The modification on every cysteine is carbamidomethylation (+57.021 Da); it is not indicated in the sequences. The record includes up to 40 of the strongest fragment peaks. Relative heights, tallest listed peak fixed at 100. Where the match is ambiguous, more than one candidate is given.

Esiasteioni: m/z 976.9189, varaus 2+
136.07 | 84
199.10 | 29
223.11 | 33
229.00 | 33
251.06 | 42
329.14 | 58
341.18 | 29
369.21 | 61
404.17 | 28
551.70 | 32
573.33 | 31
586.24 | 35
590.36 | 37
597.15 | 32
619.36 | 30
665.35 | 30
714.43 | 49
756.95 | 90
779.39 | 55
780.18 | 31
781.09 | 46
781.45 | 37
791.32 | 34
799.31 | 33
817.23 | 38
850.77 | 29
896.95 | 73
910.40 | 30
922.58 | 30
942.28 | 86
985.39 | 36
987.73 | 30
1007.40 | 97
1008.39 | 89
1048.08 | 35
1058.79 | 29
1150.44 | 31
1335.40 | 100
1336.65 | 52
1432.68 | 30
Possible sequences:
#1 YSFGYPACPNMQDQFK [fairly high, 90%]
Formula: C88H121N21O26S2; Explained intensity: 20%; Bond coverage: 5 of 15; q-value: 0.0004; Source protein: Methionine synthase (Tery_1073, Q116Y2); Residues: 1141-1156; Protein's organism: Trichodesmium erythraeum; Measured neutral mass: 1951.823 Da
Peak annotations: 223.11 is a2, 251.06 is b2, 404.17 is y3-18, 665.35 is y5, 910.40 is y7, 1007.40 is y8, 1335.40 is y11

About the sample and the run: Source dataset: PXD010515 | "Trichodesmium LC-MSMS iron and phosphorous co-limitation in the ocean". Species: Trichodesmium erythraeum IMS101. Conditions of this sample: strain: IMS101. Digested with trypsin. Spectra from Orbitrap Fusion. Fragment masses are of low resolution, good to about 0.5 m/z.